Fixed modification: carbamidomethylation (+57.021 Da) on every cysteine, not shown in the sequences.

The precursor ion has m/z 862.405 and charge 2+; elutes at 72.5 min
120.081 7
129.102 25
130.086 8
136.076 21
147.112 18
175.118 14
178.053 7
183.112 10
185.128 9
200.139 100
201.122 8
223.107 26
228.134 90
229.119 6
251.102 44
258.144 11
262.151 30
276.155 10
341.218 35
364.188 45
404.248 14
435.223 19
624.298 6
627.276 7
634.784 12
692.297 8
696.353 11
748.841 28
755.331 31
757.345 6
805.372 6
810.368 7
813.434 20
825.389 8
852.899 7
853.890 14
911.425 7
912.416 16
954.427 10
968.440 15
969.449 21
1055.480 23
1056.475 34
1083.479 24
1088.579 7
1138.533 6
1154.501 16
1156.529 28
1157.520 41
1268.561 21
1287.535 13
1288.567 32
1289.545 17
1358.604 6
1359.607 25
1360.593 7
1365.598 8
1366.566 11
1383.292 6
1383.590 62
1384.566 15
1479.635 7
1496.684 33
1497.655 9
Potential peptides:
  NLIDNAEQ(deam)EYEKEK	very high, 99%
Modifications: deamidation on Q8 | Calculated mass: 1722.7948 Da | Protein's organism: Marchantia polymorpha | Residues the ladder does not order: N5-A6, Y10-E11
Ion assignments:
120.081 7 unassigned
129.102 25 y1-H2O
130.086 8 y1-NH3
136.076 21 Y immonium
147.112 18 y1
175.118 14 unassigned
178.053 7 unassigned
183.112 10 unassigned
185.128 9 unassigned
200.139 100 a2
201.122 8 internal-ID-CO
223.107 26 unassigned
228.134 90 b2
229.119 6 internal-ID
251.102 44 unassigned
258.144 11 y2-H2O
262.151 30 unassigned
276.155 10 y2
341.218 35 b3
364.188 45 unassigned
404.248 14 y3
435.223 19 unassigned
624.298 6 b6-NH3
627.276 7 unassigned
634.784 12 y10^2
692.297 8 y11^2
696.353 11 y5
748.841 28 y12^2
755.331 31 unassigned
757.345 6 unassigned
805.372 6 y13^2
810.368 7 unassigned
813.434 20 unassigned
825.389 8 y6
852.899 7 unassigned
853.890 14 precursor-NH3^2
911.425 7 unassigned
912.416 16 unassigned
954.427 10 y7
968.440 15 unassigned
969.449 21 unassigned
1055.480 23 unassigned
1056.475 34 unassigned
1083.479 24 y8
1088.579 7 unassigned
1138.533 6 unassigned
1154.501 16 unassigned
1156.529 28 unassigned
1157.520 41 unassigned
1268.561 21 y10
1287.535 13 unassigned
1288.567 32 unassigned
1289.545 17 unassigned
1358.604 6 unassigned
1359.607 25 unassigned
1360.593 7 unassigned
1365.598 8 unassigned
1366.566 11 y11-NH3
1383.292 6 unassigned
1383.590 62 y11
1384.566 15 unassigned
1479.635 7 y12-NH3
1496.684 33 y12
1497.655 9 unassigned

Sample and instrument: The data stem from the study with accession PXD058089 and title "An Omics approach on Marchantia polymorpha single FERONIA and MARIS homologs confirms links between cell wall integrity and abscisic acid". The sample was taken from Marchantia polymorpha. Sample details: run type: fraction series; material: thallus with rhizoids; pooled conditions: Tak-1, Tak-2, Mpfer-1, Mpmri-1; extract: strong cation exchange fractionation; fraction: SCX fraction 7. Digest: trypsin. MS2 spectra: HCD, acquired on Q Exactive Plus.